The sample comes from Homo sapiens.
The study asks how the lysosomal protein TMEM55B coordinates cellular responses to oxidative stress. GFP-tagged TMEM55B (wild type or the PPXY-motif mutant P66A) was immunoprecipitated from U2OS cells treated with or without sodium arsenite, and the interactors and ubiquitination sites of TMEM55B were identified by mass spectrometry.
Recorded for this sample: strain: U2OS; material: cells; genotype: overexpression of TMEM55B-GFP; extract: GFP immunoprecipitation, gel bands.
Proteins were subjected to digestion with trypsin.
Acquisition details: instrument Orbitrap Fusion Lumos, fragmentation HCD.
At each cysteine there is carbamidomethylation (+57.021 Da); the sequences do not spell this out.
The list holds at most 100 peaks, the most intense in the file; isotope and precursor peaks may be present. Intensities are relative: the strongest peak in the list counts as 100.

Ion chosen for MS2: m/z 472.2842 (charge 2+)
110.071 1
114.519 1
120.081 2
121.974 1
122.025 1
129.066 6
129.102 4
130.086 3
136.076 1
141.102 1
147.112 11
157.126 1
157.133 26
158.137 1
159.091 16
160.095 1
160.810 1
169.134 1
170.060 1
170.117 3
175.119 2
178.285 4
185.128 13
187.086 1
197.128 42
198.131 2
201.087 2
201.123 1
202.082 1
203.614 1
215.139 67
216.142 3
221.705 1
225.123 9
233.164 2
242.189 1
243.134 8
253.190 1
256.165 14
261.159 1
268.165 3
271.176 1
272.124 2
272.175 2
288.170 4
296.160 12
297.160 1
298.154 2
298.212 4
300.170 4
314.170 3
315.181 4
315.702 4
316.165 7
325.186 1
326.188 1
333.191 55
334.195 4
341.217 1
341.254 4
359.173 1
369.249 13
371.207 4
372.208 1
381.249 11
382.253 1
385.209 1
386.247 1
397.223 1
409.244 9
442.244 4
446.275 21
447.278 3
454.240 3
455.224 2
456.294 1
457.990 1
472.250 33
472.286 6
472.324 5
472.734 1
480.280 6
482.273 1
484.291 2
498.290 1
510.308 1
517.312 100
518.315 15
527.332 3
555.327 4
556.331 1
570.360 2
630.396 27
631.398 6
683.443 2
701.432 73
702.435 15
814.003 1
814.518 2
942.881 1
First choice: EIAIALWK (prob. 99%)
Mods: none; Molecular formula: C46H74N10O11; Calculated mass: 942.5539 Da; Backbone bonds with an ion: 7 of 7; From protein: DCN1-like protein 3 (DCUN1D3, Q8IWE4); Protein positions: 203-210; Protein's organism: Homo sapiens; Precursor neutral mass: 942.554 Da; Order taken from the database: none
Fragment annotation: 129.102 [y1-H2O] | 130.086 [y1-NH3] | 147.112 [y1] | 157.133 [int(IA-CO)] | 158.137 [int(IA-CO) M+1] | 159.091 [imm(W)] | 160.095 [imm(W) M+1] | 185.128 [int(IA)] | 215.139 [a2] | 216.142 [a2 M+1] | 225.123 [b2-H2O] | 243.134 [b2] | 256.165 [int(AIA)] | 272.175 [int(LW-CO)] | 296.160 [b3-H2O] | 297.160 [b3-H2O M+1] | 298.212 [int(IAI)] | 300.170 [int(LW)] | 314.170 [b3] | 315.181 [y2-H2O] | 315.702 [y5²⁺] | 316.165 [y2-NH3] | 333.191 [y2] | 334.195 [y2 M+1] | 369.249 [int(IAIA)] | 371.207 [int(ALW)] | 372.208 [int(ALW) M+1] | 409.244 [b4-H2O] | 446.275 [y3] | 447.278 [y3 M+1] | 472.286 [p²⁺] | 480.280 [b5-H2O] | 484.291 [int(IALW)] | 498.290 [b5] | 517.312 [y4] | 518.315 [y4 M+1] | 630.396 [y5] | 631.398 [y5 M+1] | 701.432 [y6] | 702.435 [y6 M+1] | 814.518 [y7]